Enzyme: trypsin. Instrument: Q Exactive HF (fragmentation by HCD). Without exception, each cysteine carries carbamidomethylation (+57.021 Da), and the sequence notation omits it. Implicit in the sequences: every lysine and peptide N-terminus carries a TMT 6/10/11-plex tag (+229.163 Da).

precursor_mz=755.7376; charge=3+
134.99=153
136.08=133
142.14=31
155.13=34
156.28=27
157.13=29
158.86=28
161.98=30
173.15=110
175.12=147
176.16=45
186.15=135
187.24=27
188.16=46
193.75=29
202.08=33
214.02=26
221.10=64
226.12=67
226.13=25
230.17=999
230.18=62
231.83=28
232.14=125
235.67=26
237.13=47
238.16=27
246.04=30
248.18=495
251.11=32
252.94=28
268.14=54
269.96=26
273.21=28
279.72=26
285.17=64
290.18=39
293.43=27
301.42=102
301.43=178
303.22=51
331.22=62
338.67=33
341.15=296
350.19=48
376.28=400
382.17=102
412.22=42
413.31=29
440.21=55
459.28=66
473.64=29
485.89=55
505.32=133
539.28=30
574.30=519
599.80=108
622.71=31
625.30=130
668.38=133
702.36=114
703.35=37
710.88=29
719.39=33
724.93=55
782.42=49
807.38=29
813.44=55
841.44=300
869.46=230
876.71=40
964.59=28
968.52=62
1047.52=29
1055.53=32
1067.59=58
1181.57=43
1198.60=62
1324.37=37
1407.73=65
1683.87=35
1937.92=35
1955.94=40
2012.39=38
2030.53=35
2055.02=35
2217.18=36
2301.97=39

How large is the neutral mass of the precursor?
Applying (m/z − 1.00728) × 3 yields 2264.191 Da.

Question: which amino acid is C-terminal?
Lysine, i.e. K.

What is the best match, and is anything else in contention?
TQDQRPQDVVSNYEK, 0.99

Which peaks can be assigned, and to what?
mz,ion
230.17,intact tag
574.30,b3
376.28,y1
841.44,b5-NH3
341.15,int. PQD
869.46,y5
136.08,immonium Y
668.38,y3
505.32,y2
702.36,b4
599.80,b8^2
459.28,b2
1407.73,y10
331.22,b1
1198.60,b8
968.52,y6
1067.59,y7
440.21,int. PQDV
303.22,a1
782.42,y4
1181.57,b8-NH3
539.28,int. PQDVV

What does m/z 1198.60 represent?
The ion at m/z 1198.60 is b8, corresponding to the first 8 residues (TQDQRPQD), charge 1+.

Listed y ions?
y1, y2, y3, y4, y5, y6, y7 and y10.

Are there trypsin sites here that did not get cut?
The peptide contains none.

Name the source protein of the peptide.
Mitochondria-eating protein (Spata18, Q0P557), residues 204 to 218.